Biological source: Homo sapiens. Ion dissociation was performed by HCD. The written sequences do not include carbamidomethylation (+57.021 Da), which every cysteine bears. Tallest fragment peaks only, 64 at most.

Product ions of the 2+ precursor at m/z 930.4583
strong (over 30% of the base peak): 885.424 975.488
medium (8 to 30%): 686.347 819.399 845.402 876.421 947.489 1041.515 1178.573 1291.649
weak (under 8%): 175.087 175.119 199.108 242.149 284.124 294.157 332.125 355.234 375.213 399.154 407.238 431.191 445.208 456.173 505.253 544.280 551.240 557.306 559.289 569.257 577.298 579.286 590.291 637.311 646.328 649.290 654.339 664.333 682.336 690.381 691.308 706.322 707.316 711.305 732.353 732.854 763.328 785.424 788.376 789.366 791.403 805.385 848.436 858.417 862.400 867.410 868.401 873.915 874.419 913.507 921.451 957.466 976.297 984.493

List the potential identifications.
IGPEGDLHGVPPGECAVR
Reliability: 99%

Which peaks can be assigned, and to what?
y(1) at 175.119 | int. GPE at 284.124 | int. HGV at 294.157 | int. PEGD at 399.154 | int. LHGV at 407.238 | y(4) at 505.253 | b(6)-H2O at 551.240 | b(6) at 569.257 | y(12)++ at 646.328 | int. PEGDLH at 649.290 | b(7)-H2O at 664.333 | b(7) at 682.336 | y(14)++ at 732.353 | y(14)++ isotope at 732.854 | y(7) at 788.376 | a(8) at 791.403 | b(8) at 819.399 | y(16)++ at 845.402 | b(9)-H2O at 858.417 | y(8)-H2O at 867.410 | y(8)-NH3 at 868.401 | y(17)++ at 873.915 | y(17)++ isotope at 874.419 | b(9) at 876.421 | y(8) at 885.424 | precursor-H2O++ at 921.451 | a(10) at 947.489 | b(10) at 975.488 | y(9) at 984.493 | y(10) at 1041.515 | y(11) at 1178.573 | y(12) at 1291.649

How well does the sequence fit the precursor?
Compared with the calculated m/z (930.4571), the error amounts to +1.3 ppm.